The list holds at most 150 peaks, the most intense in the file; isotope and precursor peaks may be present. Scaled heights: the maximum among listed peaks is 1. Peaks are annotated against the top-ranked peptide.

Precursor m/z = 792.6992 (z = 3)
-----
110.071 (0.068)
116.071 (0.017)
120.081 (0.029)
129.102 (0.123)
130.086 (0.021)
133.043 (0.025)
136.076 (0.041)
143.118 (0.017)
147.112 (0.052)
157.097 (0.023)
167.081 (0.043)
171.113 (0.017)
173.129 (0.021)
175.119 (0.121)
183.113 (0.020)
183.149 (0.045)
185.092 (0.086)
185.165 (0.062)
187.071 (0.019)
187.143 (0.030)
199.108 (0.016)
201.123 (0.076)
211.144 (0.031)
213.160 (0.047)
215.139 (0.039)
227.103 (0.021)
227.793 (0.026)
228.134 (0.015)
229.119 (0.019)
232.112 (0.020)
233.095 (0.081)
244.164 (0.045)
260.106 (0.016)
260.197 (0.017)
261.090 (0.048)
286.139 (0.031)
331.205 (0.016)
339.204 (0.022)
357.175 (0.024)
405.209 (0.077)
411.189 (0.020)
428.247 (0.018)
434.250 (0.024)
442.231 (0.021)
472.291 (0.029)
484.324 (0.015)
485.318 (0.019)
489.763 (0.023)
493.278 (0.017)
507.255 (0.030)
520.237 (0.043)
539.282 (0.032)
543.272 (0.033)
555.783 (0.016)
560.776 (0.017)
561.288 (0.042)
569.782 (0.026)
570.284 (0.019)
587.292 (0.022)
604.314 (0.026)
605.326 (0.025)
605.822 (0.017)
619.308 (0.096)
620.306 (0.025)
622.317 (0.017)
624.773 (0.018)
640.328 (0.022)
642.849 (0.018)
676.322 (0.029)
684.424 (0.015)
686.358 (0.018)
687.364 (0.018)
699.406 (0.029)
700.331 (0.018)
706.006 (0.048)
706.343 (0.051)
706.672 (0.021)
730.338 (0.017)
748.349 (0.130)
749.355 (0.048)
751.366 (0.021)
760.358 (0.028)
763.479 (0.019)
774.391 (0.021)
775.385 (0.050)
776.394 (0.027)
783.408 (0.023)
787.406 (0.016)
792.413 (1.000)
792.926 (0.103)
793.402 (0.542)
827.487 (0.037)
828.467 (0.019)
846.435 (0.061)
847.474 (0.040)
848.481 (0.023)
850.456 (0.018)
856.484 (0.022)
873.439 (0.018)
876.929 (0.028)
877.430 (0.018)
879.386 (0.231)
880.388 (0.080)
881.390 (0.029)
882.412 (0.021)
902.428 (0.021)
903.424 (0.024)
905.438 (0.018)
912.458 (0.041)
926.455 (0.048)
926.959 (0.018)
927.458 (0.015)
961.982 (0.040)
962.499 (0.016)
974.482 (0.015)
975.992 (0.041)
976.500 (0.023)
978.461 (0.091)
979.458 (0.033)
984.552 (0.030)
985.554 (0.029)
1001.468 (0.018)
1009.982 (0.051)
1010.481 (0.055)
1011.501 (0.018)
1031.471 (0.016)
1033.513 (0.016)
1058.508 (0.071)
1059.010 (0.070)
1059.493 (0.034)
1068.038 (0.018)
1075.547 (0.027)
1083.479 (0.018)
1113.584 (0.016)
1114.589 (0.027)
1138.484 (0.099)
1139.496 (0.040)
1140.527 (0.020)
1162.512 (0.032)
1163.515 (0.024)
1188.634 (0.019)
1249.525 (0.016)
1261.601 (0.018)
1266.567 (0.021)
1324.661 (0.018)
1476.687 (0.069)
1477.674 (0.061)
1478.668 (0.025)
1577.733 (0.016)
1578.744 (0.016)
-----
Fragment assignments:
y1	175.119
y3	405.209
y4	520.237
y5	619.308
y6	748.349
y7	879.386
y8	978.461
y9	1138.484
y10	1266.567
y12	1476.687
y13	1577.733
y17++	1009.982
y18++	1058.508
y18+++	706.006
b2	261.090
b10++	555.783
y6-H2O	730.338
y10-NH3	1249.525
y10-H2O++	624.773
y17-NH3++	1001.468
b8-H2O	882.412
a2	233.095
internal PLQ	339.204
internal PPSE	411.189
internal PSEK	442.231
internal PPSEK	539.282
internal PPSEKT	640.328
Imm-C(cam)	133.043
y5 isotope	620.306
y18+++ isotope	706.343
y18+++ 2nd isotope	706.672
y6 isotope	749.355
y7 isotope	880.388
y7 2nd isotope	881.390
y8 isotope	979.458
y17++ isotope	1010.481
y18++ isotope	1059.010
y9 isotope	1139.496
y13 isotope	1578.744
Proposed sequence: EMPPSEKTPLQC[+57.0215]VMEVDTER, probability 99%
Modified residues: carbamidomethylation on C12
Mass error: -2.1 ppm
Intensity explained: 30%
From protein: ATP-binding cassette sub-family F member 2 (Abcf2, Q99LE6)
Species: Mus musculus
Order not shown by the fragments: E1-M2, P4-K7, P9-L10, T18-E19

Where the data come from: Derived from Mus musculus. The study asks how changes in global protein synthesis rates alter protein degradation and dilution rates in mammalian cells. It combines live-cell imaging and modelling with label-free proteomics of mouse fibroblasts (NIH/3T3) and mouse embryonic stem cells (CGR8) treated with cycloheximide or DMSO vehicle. The protease used was trypsin. Acquired on Orbitrap Exploris 480 with HCD.